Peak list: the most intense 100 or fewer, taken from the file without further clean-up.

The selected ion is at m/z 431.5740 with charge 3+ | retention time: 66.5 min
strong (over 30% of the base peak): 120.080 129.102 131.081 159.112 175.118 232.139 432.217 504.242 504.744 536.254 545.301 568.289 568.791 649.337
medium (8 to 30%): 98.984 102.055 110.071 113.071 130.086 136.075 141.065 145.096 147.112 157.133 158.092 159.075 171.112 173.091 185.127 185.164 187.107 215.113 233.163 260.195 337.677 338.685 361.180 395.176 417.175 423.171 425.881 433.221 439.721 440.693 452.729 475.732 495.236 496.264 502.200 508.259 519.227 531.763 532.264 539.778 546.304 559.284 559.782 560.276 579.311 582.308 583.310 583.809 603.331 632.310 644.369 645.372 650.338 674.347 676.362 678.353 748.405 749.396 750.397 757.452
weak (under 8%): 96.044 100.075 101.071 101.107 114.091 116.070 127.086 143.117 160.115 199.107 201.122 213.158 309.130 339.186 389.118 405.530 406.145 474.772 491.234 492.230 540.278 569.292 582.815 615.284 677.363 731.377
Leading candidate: NGNHIIVLAEGR (98%)
Modified residues: none
Elemental formula: C55H93N19O17
Intensity explained: 25%
Backbone bonds with an ion: 7 of 11
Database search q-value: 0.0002
Species: Sparus aurata
Measured neutral mass: 1291.700 Da
Stretches of unproven order: N1-H4, L8-A9
Assignments:
ion	m/z
y1	175.118
y2	232.139
y3	361.180
y5	545.301
y6	644.369
y7	757.452
b4	423.171
b5	536.254
b6	649.337
b7	748.405
y1-NH3	158.092
y2-NH3	215.113
b4-NH3	406.145
b5-NH3	519.227
b6-NH3	632.310
b7-NH3	731.377
a4	395.176
a5	508.259
GNH internal	309.130
imm E	102.055
imm H	110.071
y5 M+1	546.304
y6 M+1	645.372
b6 M+1	650.338

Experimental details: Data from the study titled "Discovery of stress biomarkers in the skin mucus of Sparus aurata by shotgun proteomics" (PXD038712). Biological source: Sparus aurata. Conditions of this sample: material: skin mucus; treatment: hypoxia. The enzyme used for digestion was trypsin. The mass spectrometer used for acquisition was Q Exactive.